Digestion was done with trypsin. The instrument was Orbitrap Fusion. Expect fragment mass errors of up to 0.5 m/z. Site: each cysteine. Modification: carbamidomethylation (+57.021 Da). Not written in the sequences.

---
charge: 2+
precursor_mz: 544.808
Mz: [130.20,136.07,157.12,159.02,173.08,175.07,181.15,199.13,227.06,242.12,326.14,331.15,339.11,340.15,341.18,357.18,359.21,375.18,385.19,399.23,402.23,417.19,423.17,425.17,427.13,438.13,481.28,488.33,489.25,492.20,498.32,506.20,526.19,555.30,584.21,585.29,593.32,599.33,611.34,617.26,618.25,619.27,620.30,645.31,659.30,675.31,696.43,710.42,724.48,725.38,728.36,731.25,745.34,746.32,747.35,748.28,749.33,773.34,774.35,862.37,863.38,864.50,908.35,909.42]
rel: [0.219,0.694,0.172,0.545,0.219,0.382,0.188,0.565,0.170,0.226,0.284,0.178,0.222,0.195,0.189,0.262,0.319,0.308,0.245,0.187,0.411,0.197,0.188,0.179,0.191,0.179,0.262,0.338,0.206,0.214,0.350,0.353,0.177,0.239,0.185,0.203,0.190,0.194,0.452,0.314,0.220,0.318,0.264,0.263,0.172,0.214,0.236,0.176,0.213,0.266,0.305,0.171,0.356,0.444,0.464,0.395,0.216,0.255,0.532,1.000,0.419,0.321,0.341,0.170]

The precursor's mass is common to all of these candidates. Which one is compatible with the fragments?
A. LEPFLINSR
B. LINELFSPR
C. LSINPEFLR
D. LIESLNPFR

B = LINELFSPR.

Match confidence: 99%
Fragment assignments: 175.07: y1, 359.21: y3, 506.20: y4, 619.27: y5, 375.18: y6(2+), 862.37: y7, 488.33: y8(2+), 227.06: b2, 341.18: b3, 157.12: y1-18, 199.13: a2, 555.30: a5, 863.38: y7 M+1